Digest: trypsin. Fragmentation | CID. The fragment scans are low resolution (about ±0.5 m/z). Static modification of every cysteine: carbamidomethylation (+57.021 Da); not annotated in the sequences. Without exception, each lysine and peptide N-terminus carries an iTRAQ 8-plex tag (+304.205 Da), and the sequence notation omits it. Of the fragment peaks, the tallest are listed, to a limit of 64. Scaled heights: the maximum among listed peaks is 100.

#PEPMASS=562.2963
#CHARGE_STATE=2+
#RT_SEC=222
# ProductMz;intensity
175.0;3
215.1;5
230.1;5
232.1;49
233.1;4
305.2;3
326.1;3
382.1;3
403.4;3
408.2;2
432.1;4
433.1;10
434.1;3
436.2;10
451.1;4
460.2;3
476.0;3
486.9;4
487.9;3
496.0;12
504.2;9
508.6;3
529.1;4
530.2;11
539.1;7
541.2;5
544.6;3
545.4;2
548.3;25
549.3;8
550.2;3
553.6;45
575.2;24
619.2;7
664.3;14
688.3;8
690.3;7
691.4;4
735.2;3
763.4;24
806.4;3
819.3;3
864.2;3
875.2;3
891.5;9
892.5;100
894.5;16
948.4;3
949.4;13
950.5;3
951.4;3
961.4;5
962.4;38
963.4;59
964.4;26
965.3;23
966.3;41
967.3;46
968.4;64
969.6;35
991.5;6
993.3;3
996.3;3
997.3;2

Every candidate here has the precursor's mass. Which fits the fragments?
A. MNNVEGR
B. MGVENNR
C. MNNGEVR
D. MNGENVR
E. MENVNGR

Choice A, MNNVEGR.

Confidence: probable, 95%
Matched peaks: 175.0 = y1, 215.1 = y2-NH3, 232.1 = y2, 408.2 = a1, 436.2 = b1, 460.2 = y4, 550.2 = b2, 553.6 = prec-H2O++, 664.3 = b3, 688.3 = y6, 763.4 = b4, 892.5 = b5, 949.4 = b6, 950.5 = b6 M+1